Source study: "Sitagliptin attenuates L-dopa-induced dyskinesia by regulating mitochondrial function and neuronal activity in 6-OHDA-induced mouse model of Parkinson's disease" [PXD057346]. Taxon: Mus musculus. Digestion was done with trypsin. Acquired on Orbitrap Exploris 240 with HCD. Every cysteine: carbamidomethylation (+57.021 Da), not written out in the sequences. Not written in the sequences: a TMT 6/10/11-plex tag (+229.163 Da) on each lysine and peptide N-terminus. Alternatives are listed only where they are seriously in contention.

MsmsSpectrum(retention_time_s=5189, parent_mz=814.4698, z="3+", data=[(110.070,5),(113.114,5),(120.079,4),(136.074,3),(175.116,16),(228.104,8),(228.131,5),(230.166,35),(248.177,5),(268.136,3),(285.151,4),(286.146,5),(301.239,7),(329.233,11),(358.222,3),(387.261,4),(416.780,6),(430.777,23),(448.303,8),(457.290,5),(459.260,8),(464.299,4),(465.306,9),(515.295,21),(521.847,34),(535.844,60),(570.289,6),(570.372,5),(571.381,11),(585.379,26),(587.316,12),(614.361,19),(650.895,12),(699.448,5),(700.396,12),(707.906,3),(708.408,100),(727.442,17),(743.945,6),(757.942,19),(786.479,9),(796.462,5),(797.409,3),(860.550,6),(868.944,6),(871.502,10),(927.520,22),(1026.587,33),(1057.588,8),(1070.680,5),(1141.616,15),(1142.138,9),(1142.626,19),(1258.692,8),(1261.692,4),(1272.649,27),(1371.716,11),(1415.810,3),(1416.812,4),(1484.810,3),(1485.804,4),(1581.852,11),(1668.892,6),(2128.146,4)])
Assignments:
- 708.41: b9²⁺
- 535.84: b6²⁺
- 230.17: whole tag
- 1026.59: y9
- 1272.65: y11
- 585.38: b7²⁺
- 430.78: b4²⁺
- 927.52: y8
- 757.94: b10²⁺
- 1142.63: y10 iso1
- 175.12: y1
- 1141.62: y10
- 650.90: b8²⁺
- 587.32: y5
- 700.40: y6
- 329.23: b1
- 1581.85: y14
- 1371.72: y12
- 871.50: b12²⁺
- 459.26: y4
- 301.24: a1
- 570.29: y5-NH3
- 1668.89: y15
- 860.55: b4
- 286.15: y2-NH3
- 1070.68: b6
- 228.13: internal-LN
- 1416.81: b9 iso1
- 1485.80: y13 iso1
- 285.15: internal-QGV
- 387.26: b3²⁺
- 1415.81: b9
- 1484.81: y13
- 797.41: y7-NH3
Peptide matches: {"VSKSPLVMDVLNIQGVQR": "confident, 99%"}
PTMs: only the fixed ones | Chemical formula: C102[13C]8H191N27[15N]2O30S | Calculated mass: 2440.4241 Da | Intensity explained: 69% | Bonds covered: 13 of 17 | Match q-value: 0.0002 | From protein: Cytoplasmic dynein 1 heavy chain 1 (Dync1h1, Q9JHU4) | Organism: Mus musculus | Neutral mass: 2440.388 Da | Order not fixed by the main ion series: S2-K3, L11-N12, G15-Q17